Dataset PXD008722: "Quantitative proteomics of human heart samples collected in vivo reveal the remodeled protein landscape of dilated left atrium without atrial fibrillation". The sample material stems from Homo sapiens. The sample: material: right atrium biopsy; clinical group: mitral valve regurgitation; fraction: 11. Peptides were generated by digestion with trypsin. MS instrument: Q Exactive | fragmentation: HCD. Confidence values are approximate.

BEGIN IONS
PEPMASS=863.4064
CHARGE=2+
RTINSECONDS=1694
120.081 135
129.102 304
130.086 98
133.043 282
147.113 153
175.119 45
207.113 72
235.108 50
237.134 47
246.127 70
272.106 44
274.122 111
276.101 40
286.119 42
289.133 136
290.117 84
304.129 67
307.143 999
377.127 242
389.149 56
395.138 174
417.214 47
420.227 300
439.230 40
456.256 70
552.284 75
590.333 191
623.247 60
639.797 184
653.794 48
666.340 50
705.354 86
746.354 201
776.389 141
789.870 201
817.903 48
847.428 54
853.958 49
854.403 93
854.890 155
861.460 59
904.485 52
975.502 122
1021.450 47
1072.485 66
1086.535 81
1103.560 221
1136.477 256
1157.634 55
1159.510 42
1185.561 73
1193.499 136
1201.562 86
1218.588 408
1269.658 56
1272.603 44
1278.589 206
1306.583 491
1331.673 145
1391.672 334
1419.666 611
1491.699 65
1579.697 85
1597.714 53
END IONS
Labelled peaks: y(1) at 147.113; y(2) at 307.143; y(3) at 420.227; y(5) at 590.333; y(6) at 705.354; y(7) at 861.460; y(8) at 975.502; y(9) at 1103.560; y(9)++ at 552.284; y(10) at 1218.588; y(11) at 1331.673; y(11)++ at 666.340; y(12) at 1491.699; y(12)++ at 746.354; y(13)++ at 789.870; b(2) at 235.108; b(3) at 395.138; b(5) at 623.247; b(8) at 1021.450; b(9) at 1136.477; b(10) at 1193.499; b(11) at 1306.583; b(11)++ at 653.794; b(12) at 1419.666; b(13) at 1579.697; y(1)-H2O at 129.102; y(1)-NH3 at 130.086; y(2)-H2O at 289.133; y(2)-NH3 at 290.117; y(9)-NH3 at 1086.535; y(10)-NH3 at 1201.562; b(3)-H2O at 377.127; a(2) at 207.113; a(11) at 1278.589; a(12) at 1391.672; p-H2O++ at 854.403; p-NH3++ at 854.890; int C[+57.0215]I-CO at 246.127; int C[+57.0215]I at 274.122; int C[+57.0215]ID at 389.149; imm. F at 120.081; imm. C(cam) at 133.043
Best candidate: FSC[+57.0215]IDQNRDGIIC[+57.0215]K
Reliability: 99%
Modified residues: carbamidomethylation on C3 and carbamidomethylation on C13
Elemental formula: C71H116N22O24S2
Theoretical neutral mass: 1724.7974 Da
Intensity explained: 85%
Bond coverage: 13 of 13
Protein: Myosin regulatory light chain 2, atrial isoform (MYL7, Q01449)
Position in protein: 41-54
Protein's organism: Homo sapiens
Observed mass: 1724.798 Da
Residues the ladder does not order: none